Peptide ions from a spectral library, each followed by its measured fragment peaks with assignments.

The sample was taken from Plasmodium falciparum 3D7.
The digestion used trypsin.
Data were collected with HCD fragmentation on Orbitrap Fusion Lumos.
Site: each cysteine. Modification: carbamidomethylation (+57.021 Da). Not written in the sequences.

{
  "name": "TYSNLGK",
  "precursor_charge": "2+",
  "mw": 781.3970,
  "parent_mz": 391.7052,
  "ms2": [[681.3568, 12.8, "y6"], [663.3453, 3.1, "y6-H2O"], [616.3322, 2.7], [528.2778, 1.3], [518.2938, 50.7, "y5"], [501.2641, 2.2, "y5-NH3"], [500.2822, 1.7, "y5-H2O"], [450.2337, 1.4], [431.2620, 6.2, "y4"], [414.2347, 2.1, "y4-NH3"], [372.1884, 1.9, "internal SNLG"], [365.1461, 4.6, "internal YSN"], [355.1612, 1.4], [347.1368, 1.6, "internal YSN-H2O"], [343.2349, 1.7], [317.2187, 16.5, "y3"], [315.1665, 4.1, "internal SNL"], [312.9603, 3.1], [265.1182, 4.8, "b2"], [252.9632, 1.6], [251.1061, 1.2], [237.1236, 100.0, "a2"], [236.9845, 14.7], [219.1129, 2.1], [218.9728, 11.9], [204.1345, 28.7, "y2"], [202.0825, 22.7, "internal SN"], [200.1397, 1.6], [193.0967, 4.8], [192.1022, 7.2], [186.1238, 4.0, "y2-H2O"], [174.0923, 1.9], [167.0340, 10.7], [161.0025, 25.6], [149.0235, 81.3], [147.1131, 7.8, "y1"], [136.0758, 36.6, "Imm-Y"], [130.0863, 3.9, "y1-NH3"], [129.1022, 8.3, "y1-H2O"], [101.0709, 8.1]]
}
Reliability: 99%

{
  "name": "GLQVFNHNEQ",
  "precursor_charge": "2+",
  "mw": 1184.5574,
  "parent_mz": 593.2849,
  "ms2": [[998.4286, 8.9, "y8-NH3"], [981.4089, 5.1], [887.3984, 16.9, "y7"], [870.3756, 8.3, "y7-NH3"], [869.3925, 5.1, "y7-H2O"], [853.3484, 5.1], [852.3645, 13.0], [788.3317, 20.4, "y6"], [771.3063, 11.7, "y6-NH3"], [770.3322, 5.9], [741.3348, 7.6], [723.3207, 6.3], [641.2648, 14.0, "y5"], [624.2378, 8.1, "y5-NH3"], [612.2880, 7.1], [609.2745, 4.8], [527.2214, 22.2, "y4"], [513.2189, 8.0, "internal FNHN"], [510.1934, 6.7, "y4-NH3"], [499.7268, 5.4, "y8-H2O²⁺ 13C"], [499.2253, 5.1, "y8-H2O²⁺"], [498.2455, 6.0, "internal VFNH"], [495.1946, 5.9, "internal NHNE"], [470.2489, 4.3], [399.1761, 11.1, "internal FNH"], [299.1714, 45.4, "b3"], [271.1770, 4.3, "a3"], [252.1092, 18.2, "internal NH"], [228.1346, 4.4, "internal QV"], [200.1391, 14.8, "internal QV-CO"], [188.1389, 7.4], [183.1128, 14.1], [173.1286, 5.4], [171.1129, 40.9, "b2"], [147.0764, 25.2, "y1"], [143.1180, 100.0, "a2"], [130.0499, 13.8, "y1-NH3"], [120.0808, 15.6, "Imm-F"], [110.0713, 18.1, "Imm-H"], [101.0709, 75.4, "Imm-Q"]]
}
Reliability: 99%

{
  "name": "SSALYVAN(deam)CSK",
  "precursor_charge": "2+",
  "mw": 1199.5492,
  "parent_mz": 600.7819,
  "ms2": [[1026.4912, 9.2, "y9"], [955.4523, 21.1, "y8"], [842.3705, 82.1, "y7"], [841.3854, 7.7], [679.3087, 55.2, "y6"], [678.3265, 4.2], [580.2396, 59.1, "y5"], [563.2101, 4.2, "y5-NH3"], [530.2779, 3.0], [509.2018, 23.0, "y4"], [494.2582, 3.9], [395.1598, 17.1], [394.1755, 3.1, "y3"], [381.2508, 6.4], [359.1921, 17.1, "b4"], [331.1968, 11.9, "a4"], [310.2162, 3.7], [285.1559, 5.3], [277.1562, 8.3, "internal LY"], [268.1660, 12.2], [263.1389, 6.9, "internal YV"], [249.1595, 7.6, "internal LY-CO"], [246.1088, 61.4, "b3"], [235.1440, 8.8, "internal YV-CO"], [234.1454, 10.3, "y2"], [228.0981, 100.0, "b3-H2O"], [186.0867, 3.3], [185.1289, 4.6, "internal AL"], [183.0768, 6.7], [175.0713, 16.9, "b2"], [169.0977, 7.0], [159.0772, 3.6, "internal SA"], [157.1334, 12.5, "internal AL-CO"], [157.0609, 30.2, "b2-H2O"], [147.1128, 4.3, "y1"], [147.0768, 16.8, "a2"], [141.1024, 3.3], [136.0758, 26.9, "Imm-Y"], [129.1020, 7.5, "y1-H2O"], [129.0656, 6.5]]
}
Reliability: 98%

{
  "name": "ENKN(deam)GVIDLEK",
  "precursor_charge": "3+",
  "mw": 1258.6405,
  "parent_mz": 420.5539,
  "ms2": [[643.3014, 7.6, "b6"], [626.2871, 6.5], [625.2949, 15.6, "b6-H2O"], [617.3506, 49.0, "y5"], [608.2665, 8.4], [597.3001, 13.0], [580.2705, 6.4], [544.2360, 17.0, "b5"], [526.2250, 35.0, "b5-H2O"], [508.2148, 13.0], [504.2667, 100.0, "y4"], [469.2023, 11.2, "b4-H2O"], [400.2194, 22.4, "internal KN(deam)GV"], [389.2401, 33.2, "y3"], [372.1899, 6.0, "b3"], [358.1623, 7.8, "internal DLE"], [354.1771, 17.3, "b3-H2O"], [342.2031, 6.4, "internal IDL"], [341.9145, 6.2], [337.1501, 18.2], [336.1656, 6.2], [308.1592, 6.1], [299.1540, 7.2], [290.1489, 10.1], [276.1556, 42.1, "y2"], [265.9377, 16.3], [258.1447, 40.7, "y2-H2O"], [247.9271, 18.6], [243.1317, 6.2, "internal LE"], [240.1345, 8.8], [239.1273, 6.4], [229.1184, 36.4, "internal ID"], [226.1187, 8.0], [215.1395, 5.9, "internal LE-CO"], [201.1236, 35.9, "internal ID-CO"], [147.1129, 40.3, "y1"], [130.0863, 17.4, "y1-NH3"], [129.1023, 59.8, "y1-H2O"], [120.0811, 5.9], [102.0550, 19.2, "a1"]]
}
Reliability: 95%

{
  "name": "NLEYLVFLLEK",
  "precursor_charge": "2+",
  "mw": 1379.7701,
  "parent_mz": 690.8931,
  "ms2": [[1349.0277, 4.6], [1153.6427, 11.9, "y9"], [1024.6074, 12.7, "y8"], [861.5501, 9.1, "y7"], [748.4573, 17.7, "y6"], [680.4719, 4.7], [649.3953, 16.4, "y5"], [502.3226, 10.7, "y4"], [473.3145, 4.7, "internal LVFL"], [412.2549, 11.9], [406.1980, 9.4, "internal LEY"], [389.2412, 11.0, "y3"], [376.2160, 5.3], [360.2288, 9.2, "internal LVF"], [357.1769, 17.3, "b3"], [341.2202, 8.5], [340.1508, 5.4, "b3-NH3"], [298.2125, 7.3], [276.1568, 8.1, "y2"], [261.1612, 10.2, "internal FL"], [249.1572, 4.4], [249.1277, 4.8], [247.1461, 5.1, "internal VF"], [243.1335, 7.0, "internal LE"], [228.1343, 63.8, "b2"], [215.1402, 5.7, "internal LE-CO"], [211.1067, 5.6, "b2-NH3"], [200.1395, 100.0, "a2"], [185.1290, 15.1], [183.1130, 12.5], [155.1187, 9.1], [136.0759, 10.0, "Imm-Y"], [129.1021, 6.9, "y1-H2O"], [120.0807, 10.0, "Imm-F"], [110.0714, 4.5], [102.0551, 7.7, "Imm-E"]]
}
Reliability: 99%